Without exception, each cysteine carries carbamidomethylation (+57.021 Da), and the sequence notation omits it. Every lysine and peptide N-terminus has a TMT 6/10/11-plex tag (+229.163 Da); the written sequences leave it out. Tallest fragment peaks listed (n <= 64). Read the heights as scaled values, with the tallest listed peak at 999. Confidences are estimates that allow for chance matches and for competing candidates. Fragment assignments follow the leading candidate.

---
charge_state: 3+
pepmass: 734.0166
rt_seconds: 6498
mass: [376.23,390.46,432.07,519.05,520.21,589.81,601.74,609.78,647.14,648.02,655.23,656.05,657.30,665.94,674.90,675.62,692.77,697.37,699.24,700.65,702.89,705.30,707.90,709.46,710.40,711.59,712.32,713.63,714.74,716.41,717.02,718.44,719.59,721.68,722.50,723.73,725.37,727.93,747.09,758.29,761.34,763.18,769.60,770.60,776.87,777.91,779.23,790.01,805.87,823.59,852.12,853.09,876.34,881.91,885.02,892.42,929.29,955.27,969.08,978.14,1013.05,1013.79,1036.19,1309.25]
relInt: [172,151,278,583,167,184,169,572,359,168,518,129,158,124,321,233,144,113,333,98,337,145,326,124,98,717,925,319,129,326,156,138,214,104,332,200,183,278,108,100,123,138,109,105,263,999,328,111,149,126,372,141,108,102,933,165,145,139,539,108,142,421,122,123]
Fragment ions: 432.07 (y3 +WAR) | 519.05 (y4 +S) | 647.14 (y5 +Q) | 674.90 (y11^2+) | 852.12 (b6) | 1036.19 (b8 +PS) | 655.23 (b10^2+ +CL) | 712.32 (b11^2+ +I) | 885.02 (b14^2+ +MQS) | 1013.79 (b16^2+ +WA) | 589.81 (b9-H2O^2+) | 702.89 (b11-H2O^2+) | 727.93 (precursor-H2O^3+) | 520.21 (y4 isotope) | 648.02 (y5 isotope) | 853.09 (b6 isotope)
Candidate: FSESGDPSCLIMQSWAR
Assignment confidence: near certain
Modified residues: only the fixed ones | Formula: C92[13C]4H147N24[15N]O30S2 | Error: -0.5 ppm | Cleavages seen: 8 of 16 | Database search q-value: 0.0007 | Protein match: Spliceosome associated factor 3, U4/U6 recycling protein (Sart3, Q9JLI8) | Protein positions: 465-481 | Organism: Mus musculus | Neutral mass: 2199.028 Da | Residues the ladder does not order: F1-D6, P7-S8, C9-L10, W15-A16

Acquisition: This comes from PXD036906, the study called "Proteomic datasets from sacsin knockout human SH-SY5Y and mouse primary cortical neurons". Sample origin: Mus musculus. Digest: trypsin. Acquired with CID fragmentation. Fragment masses are of low resolution, good to about 0.5 m/z.